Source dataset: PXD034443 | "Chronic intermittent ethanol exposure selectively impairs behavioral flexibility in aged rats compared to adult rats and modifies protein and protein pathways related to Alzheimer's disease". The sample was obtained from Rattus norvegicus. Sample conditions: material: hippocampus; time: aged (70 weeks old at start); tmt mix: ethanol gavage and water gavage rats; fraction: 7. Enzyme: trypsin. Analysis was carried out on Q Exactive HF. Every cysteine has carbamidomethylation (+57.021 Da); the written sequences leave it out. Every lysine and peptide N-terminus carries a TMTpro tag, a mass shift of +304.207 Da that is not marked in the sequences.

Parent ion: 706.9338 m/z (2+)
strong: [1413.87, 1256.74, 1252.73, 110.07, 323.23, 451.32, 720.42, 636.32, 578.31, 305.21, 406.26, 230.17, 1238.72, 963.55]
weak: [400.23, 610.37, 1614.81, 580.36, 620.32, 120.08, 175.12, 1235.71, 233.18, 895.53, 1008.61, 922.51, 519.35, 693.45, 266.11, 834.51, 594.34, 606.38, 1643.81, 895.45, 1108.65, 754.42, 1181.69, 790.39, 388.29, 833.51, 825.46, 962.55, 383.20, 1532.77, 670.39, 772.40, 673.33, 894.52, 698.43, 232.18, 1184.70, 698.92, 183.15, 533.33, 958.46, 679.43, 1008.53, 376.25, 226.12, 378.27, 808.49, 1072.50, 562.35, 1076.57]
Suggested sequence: TLSNLEK [0.90]
PTMs: only the fixed ones
Precursor mass error: -0.1 ppm
Share of listed intensity explained: 15%
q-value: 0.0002
Source protein: Coiled-coil domain-containing protein 22 (Ccdc22, P86182)
Residues: 599-605
Taxon: Rattus norvegicus
Precursor neutral mass: 1411.853 Da
Order not shown by the fragments: none
Fragment ions:
451.32 y1
580.36 y2
693.45 y3
894.52 y5
406.26 b1
519.35 b2
606.38 b3
720.42 b4
833.51 b5
962.55 b6
562.35 y2-H2O
378.27 a1
305.21 intact tag